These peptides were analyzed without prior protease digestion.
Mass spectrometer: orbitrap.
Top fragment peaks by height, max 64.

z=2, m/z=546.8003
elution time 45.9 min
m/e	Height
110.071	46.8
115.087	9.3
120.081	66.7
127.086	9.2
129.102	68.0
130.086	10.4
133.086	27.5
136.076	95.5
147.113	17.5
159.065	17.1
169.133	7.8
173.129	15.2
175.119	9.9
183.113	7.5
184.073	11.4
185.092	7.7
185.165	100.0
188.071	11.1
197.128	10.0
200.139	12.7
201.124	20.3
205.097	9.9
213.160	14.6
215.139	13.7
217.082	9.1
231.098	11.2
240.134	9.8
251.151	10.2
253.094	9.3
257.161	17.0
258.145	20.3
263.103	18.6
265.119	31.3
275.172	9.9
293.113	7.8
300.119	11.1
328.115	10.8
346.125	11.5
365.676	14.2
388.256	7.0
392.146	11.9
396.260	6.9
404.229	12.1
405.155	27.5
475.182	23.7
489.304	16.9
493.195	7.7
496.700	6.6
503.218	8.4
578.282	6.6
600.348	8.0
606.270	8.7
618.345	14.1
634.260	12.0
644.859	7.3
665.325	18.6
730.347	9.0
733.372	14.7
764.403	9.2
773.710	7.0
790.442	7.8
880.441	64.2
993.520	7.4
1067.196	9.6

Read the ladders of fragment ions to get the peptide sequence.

Precursor record: m/z 546.8003 | charge 2+ | neutral mass 1091.586 Da.

y series | from C-terminus | start H2O + H+ (19.018):
y1 147.113: +128.095 = K
y2 275.172: +128.059 = Q
y3 388.256: +113.084 = L/I
y4 489.304: +101.048 = T
y5 618.345: +129.041 = E
y6 733.372: +115.027 = D
y7 880.441: +147.069 = F
y8 993.520: +113.079 = L/I
End of the y ladder to MH+: 99.07 = V

Assigned peptide VIFDETLQK, theoretical mass 1091.586 Da. The mass differences alone cannot distinguish L from I.

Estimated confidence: near certain
Peak assignments: {"a2": 185.17, "y1-H2O": 129.10, "imm(F)": 120.08, "y7": 880.44, "y2-NH3": 258.15, "y1": 147.11, "y2-H2O": 257.16, "y4": 489.30, "y6": 733.37, "b2": 213.16, "y5": 618.35, "int. FDE": 392.15, "int. DET": 346.13, "int. DET-H2O": 328.12, "y1-NH3": 130.09, "y2": 275.17, "int. FDET": 493.20, "y8": 993.52, "y3": 388.26}